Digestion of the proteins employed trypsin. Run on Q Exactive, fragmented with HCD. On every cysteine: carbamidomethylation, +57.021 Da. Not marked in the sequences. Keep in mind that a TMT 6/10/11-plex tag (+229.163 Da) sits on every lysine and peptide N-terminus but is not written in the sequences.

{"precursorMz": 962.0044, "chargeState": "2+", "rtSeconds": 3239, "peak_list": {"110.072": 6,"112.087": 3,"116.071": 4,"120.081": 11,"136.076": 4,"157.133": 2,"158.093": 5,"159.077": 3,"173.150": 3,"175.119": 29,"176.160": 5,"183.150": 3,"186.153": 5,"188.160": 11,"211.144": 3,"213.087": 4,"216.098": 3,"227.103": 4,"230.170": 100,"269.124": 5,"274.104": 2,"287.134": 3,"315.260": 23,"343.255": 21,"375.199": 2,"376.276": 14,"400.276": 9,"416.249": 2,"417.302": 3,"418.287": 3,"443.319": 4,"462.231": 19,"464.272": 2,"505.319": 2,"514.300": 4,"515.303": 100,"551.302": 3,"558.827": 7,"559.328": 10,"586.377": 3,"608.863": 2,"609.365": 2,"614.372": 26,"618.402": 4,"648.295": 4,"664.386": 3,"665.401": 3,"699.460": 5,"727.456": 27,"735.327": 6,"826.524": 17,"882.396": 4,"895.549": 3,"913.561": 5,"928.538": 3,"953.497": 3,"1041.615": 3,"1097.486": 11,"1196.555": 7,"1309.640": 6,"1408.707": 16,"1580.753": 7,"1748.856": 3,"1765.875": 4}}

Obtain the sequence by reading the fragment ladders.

For precursor m/z 962.0044 and charge 2+: neutral mass 1921.994 Da.

y ladder as read from the C-terminus, with water plus a proton (19.018) as the base:
y1 175.119: +156.101 = R
y3 375.199: +200.080 = a mass that would fit A + E
y4 462.231: +87.032 = S
y? 648.295: +186.064 = a mass that would fit W, or A + D, or E + G
y? 735.327: +87.032 = S
y? 882.396: +147.069 = F
y? 1097.486: +215.090 = a mass that would fit N + T, or Q + S
y? 1196.555: +99.069 = V
y? 1309.640: +113.085 = L/I
y? 1408.707: +99.067 = V
y? 1580.753: +172.046 = a mass that would fit D + G
Delta (MH+ - last y): 342.25 = L/I with the terminal +229.16

b-ion ladder, read starting at the N-terminus, from a single proton (1.007):
b1 343.255: +342.248 = L/I with the terminal +229.16
b2 400.276: +57.021 = G
b3 515.303: +115.027 = D
b4 614.372: +99.069 = V
b5 727.456: +113.084 = L/I
b6 826.524: +99.068 = V
b7 913.561: +87.037 = S
b8 1041.615: +128.054 = Q

Result: LGDVLVSQFS(186.064 Da)S(200.080 Da)R, incomplete where a mass is shown. L stands for leucine or isoleucine, which have the same mass.

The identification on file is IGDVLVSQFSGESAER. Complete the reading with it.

GE weighs 186.064, for the gap of 186.064.
AE weighs 200.080, for the gap of 200.080.
Total: 1921.995 Da calculated, 1921.994 Da from the precursor.

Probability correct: 0.99
Annotation: immonium R-NH3 112.09, immonium F 120.08, y1-NH3 158.09, int SA 159.08, y1 175.12, int SQ 216.10, whole tag 230.17, int SGE 274.10, y2-NH3 287.13, a1 315.26, b1 343.26, y3 375.20, b2 400.28, y4 462.23, b3 515.30, a4 586.38, b4 614.37, y6 648.30, a5 699.46, b5 727.46, y7 735.33, b6 826.52, y8 882.40, b7-H2O 895.55, b7 913.56, parent-NH3²⁺ 953.50, b8 1041.62, y10 1097.49, y11 1196.56, y12 1309.64, y13 1408.71, y15 1580.75